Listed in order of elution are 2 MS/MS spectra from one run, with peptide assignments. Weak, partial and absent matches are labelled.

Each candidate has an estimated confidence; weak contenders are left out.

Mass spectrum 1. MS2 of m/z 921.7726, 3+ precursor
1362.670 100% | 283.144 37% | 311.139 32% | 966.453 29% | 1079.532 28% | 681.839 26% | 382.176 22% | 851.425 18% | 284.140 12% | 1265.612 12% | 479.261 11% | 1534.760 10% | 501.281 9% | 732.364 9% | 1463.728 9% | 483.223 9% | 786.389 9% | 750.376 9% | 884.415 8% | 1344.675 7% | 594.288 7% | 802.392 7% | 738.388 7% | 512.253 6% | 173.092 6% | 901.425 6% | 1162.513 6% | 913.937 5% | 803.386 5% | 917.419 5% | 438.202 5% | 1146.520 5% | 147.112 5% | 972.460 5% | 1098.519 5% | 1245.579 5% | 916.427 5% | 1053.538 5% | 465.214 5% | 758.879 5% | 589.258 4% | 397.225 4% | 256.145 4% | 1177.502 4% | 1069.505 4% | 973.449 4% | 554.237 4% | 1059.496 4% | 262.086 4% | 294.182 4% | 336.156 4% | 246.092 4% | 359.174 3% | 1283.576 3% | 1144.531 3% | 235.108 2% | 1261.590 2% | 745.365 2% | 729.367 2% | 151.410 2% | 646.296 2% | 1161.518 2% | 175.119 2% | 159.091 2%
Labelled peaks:
ion	m/z
y1	175.119
y4	501.281
y6	729.367
y7	786.389
y8	901.425
y9	972.460
y10	1059.496
y11	1146.520
y12	1245.579
y13	1344.675
b2	262.086
b8	803.386
Candidate peptides:
* NM(ox)ITGAAQM(ox)DGAILVVSSADGPMPQTR (possible, 55%)
* NMITGAAQM(ox)DGAILVVSSADGPM(ox)PQTR (unlikely, 25%)
* NM(ox)ITGAAQMDGAILVVSSADGPM(ox)PQTR (unlikely, 10%)

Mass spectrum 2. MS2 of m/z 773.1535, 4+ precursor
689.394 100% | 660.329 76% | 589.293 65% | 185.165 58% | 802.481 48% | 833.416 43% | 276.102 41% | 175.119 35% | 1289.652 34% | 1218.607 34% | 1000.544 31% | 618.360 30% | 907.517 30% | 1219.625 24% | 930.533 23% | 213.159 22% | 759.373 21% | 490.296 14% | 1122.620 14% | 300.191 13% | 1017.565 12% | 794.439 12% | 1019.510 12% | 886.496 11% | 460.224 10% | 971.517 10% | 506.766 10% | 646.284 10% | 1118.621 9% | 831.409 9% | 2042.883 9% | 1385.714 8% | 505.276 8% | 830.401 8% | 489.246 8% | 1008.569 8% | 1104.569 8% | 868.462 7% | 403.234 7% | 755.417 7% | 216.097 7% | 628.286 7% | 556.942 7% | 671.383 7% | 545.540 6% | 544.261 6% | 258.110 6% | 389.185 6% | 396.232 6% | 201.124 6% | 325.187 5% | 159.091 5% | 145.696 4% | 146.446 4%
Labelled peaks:
ion	m/z
y1	175.119
y4	490.296
y5	618.360
y6	689.394
y7	802.481
y8	930.533
y9	1017.565
y10	1118.621
b2	213.159
b3	300.191
y6-H2O	671.383
y9-NH3	1000.544
a2	185.165
Candidate peptides:
* VISPMEAITKIEDYYFATSQLAQTTLR (probable, 90%)
Modifications: none | Mass error: +1.9 ppm | Intensity explained: 40%

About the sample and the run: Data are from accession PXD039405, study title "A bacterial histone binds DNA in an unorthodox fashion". Experimental condition: organism: Bdellovibrio bacteriovorus; material: cells; extract: whole cell extract; method: Q Exactive, HCD, 120 min gradient. Protein cleavage by trypsin. Dissociation method: HCD.